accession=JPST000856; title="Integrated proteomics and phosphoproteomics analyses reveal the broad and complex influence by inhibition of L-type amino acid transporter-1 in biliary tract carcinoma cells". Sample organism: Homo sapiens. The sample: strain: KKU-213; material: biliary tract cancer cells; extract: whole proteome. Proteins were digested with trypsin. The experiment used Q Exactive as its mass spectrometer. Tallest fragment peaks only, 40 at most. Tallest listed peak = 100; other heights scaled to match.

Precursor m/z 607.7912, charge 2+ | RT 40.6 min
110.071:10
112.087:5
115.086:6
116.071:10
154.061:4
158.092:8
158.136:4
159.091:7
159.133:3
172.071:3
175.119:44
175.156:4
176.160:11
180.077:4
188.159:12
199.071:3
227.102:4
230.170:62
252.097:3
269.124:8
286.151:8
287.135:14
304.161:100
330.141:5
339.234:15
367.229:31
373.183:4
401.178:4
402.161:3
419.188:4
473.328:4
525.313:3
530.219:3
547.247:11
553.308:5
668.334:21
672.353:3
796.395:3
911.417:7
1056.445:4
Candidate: (+229.16)-HWDQN(+0.98)ER
Confidence: secure, 99%
Calculated mass: 1213.5679 Da | Error: -0.0 ppm | Share of listed intensity explained: 79% | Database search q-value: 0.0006 | From protein: Amino acid transporter heavy chain SLC3A2 (SLC3A2, P08195)
Fragment assignments: y2 304.161 | intact tag 230.170 | y1 175.119 | b1 367.229 | b3 668.334 | a1 339.234 | y2-NH3 287.135 | y4 547.247 | immonium H 110.071 | y1-NH3 158.092 | y2-H2O 286.151 | immonium W 159.091 | b5 911.417 | immonium R-NH3 112.087 | b2 553.308 | y3 419.188 | y3-H2O 401.178 | y4-NH3 530.219 | y3-NH3 402.161 | b4 796.395 | a2 525.313